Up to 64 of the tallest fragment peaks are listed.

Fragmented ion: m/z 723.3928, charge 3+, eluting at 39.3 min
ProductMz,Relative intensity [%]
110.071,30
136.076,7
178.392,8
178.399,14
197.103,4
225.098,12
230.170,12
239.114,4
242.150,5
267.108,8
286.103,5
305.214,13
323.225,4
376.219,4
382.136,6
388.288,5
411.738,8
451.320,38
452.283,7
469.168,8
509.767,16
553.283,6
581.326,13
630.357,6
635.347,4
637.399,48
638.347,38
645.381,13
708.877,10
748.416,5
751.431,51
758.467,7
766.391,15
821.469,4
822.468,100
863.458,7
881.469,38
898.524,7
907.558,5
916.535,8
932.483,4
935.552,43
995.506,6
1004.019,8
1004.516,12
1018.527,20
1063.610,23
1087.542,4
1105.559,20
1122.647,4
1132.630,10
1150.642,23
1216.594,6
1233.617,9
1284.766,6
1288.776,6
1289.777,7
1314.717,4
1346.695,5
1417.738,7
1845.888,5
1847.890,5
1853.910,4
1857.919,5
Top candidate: [TMTpro]-FEGIAIQSHEDWK[TMTpro]
Match confidence: 0.99
Intensity explained: 78%; Bonds covered: 12 of 12; Protein's organism: Saccharomyces cerevisiae; Observed mass: 2167.157 Da; Order not shown by the fragments: none
Fragment matches:
  822.468 b5
  751.431 b4
  637.399 y2
  935.552 b6
  638.347 b3
  451.320 y1
  881.469 y4
  110.071 immonium H
  1063.610 b7
  1150.642 b8
  1018.527 y5
  1105.559 y6
  509.767 y5²⁺
  766.391 b11²⁺
  305.214 tag ion
  581.326 b2
  225.098 int(SH)
  1132.630 b8-H2O
  708.877 b10²⁺
  1233.617 y7
  267.108 int(HE)
  469.168 int(SHED)
  452.283 b1
  1417.738 y9
  863.458 y4-H2O
  1216.594 y7-NH3
  382.136 int(HED)
  553.283 y6²⁺
  907.558 a6
  242.150 int(IQ)
  1346.695 y8
  1087.542 y6-H2O
  197.103 int(SH-CO)
  239.114 int(HE-CO)
  1122.647 a8
  635.347 b9-H2O²⁺

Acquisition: The sample derives from Saccharomyces cerevisiae. The protease used was trypsin. The experiment used HCD for fragmentation.